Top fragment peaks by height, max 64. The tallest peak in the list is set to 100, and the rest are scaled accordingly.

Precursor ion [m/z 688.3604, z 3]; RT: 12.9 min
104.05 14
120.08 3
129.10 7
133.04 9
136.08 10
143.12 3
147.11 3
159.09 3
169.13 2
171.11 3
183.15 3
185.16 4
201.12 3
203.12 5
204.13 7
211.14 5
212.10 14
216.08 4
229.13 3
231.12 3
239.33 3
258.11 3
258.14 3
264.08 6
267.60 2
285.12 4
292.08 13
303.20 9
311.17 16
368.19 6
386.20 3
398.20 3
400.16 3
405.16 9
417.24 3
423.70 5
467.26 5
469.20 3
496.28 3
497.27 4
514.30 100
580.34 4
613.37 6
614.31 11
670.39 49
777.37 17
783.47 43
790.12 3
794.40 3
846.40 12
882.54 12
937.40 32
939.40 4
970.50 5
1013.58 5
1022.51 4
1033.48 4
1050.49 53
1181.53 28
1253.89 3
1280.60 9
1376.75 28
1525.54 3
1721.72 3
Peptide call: KENLEYC[Carbamidomethyl]IMVIGVPNVGK, probability 0.99
Error: +0.1 ppm; Share of listed intensity explained: 77%; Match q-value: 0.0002; Neutral mass: 2062.059 Da
Matched peaks:
104.05 14 imm(M)
120.08 3 n/a
129.10 7 y1-H2O
133.04 9 imm(C(cam))
136.08 10 imm(Y)
143.12 3 IG-CO internal
147.11 3 y1
159.09 3 n/a
169.13 2 n/a
171.11 3 IG internal
183.15 3 n/a
185.16 4 n/a
201.12 3 n/a
203.12 5 MV-CO internal
204.13 7 y2
211.14 5 n/a
212.10 14 PN internal
216.08 4 n/a
229.13 3 n/a
231.12 3 MV internal
239.33 3 n/a
258.11 3 n/a
258.14 3 b2
264.08 6 n/a
267.60 2 n/a
285.12 4 n/a
292.08 13 n/a
303.20 9 y3
311.17 16 VPN internal
368.19 6 GVPN internal
386.20 3 n/a
398.20 3 n/a
400.16 3 n/a
405.16 9 C[Carbamidomethyl]IM internal
417.24 3 y4
423.70 5 n/a
467.26 5 b4-H2O
469.20 3 b7++
496.28 3 n/a
497.27 4 y5-NH3
514.30 100 y5
580.34 4 n/a
613.37 6 y6
614.31 11 b5
670.39 49 y7
777.37 17 b6
783.47 43 y8
790.12 3 n/a
794.40 3 n/a
846.40 12 n/a
882.54 12 y9
937.40 32 b7
939.40 4 n/a
970.50 5 n/a
1013.58 5 y10
1022.51 4 n/a
1033.48 4 n/a
1050.49 53 b8
1181.53 28 b9
1253.89 3 n/a
1280.60 9 b10
1376.75 28 n/a
1525.54 3 n/a
1721.72 3 n/a

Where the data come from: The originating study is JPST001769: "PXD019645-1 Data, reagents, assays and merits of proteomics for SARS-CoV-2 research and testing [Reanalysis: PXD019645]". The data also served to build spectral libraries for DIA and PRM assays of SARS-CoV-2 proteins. The digestion used trypsin. The data come from Orbitrap Fusion Lumos.